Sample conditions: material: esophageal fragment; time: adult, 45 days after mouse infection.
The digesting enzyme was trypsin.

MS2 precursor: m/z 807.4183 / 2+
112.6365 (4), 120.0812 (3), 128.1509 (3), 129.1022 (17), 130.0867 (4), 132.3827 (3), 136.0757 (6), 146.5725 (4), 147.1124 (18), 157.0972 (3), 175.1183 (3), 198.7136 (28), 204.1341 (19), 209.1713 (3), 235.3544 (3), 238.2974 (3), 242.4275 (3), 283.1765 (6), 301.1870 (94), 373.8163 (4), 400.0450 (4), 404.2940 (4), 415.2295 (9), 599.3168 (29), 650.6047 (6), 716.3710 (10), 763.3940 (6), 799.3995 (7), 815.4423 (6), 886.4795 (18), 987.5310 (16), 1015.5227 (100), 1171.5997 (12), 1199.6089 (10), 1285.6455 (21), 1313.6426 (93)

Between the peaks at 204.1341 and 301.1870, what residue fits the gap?
For a gap of 97.0529, the match is proline (P), with residue mass 97.0528.

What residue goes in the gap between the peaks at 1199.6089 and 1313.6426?
Gap of 114.0337 observed, consistent with residue mass 114.0429 for asparagine (N).

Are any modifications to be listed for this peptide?
No, none to report.

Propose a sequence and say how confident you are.
SPFRVEVAEPSNPGK (prob. 0.99)

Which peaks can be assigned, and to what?
147.1124 [y1] | 204.1341 [y2] | 301.1870 [y3] | 415.2295 [y4] | 599.3168 [y6] | 799.3995 [y8] | 716.3710 [b6] | 815.4423 [b7] | 886.4795 [b8] | 1015.5227 [b9] | 1199.6089 [b11] | 1313.6426 [b12] | 129.1022 [y1-H2O] | 130.0867 [y1-NH3] | 283.1765 [y3-H2O] | 157.0972 [a2] | 987.5310 [a9] | 120.0812 [F immonium]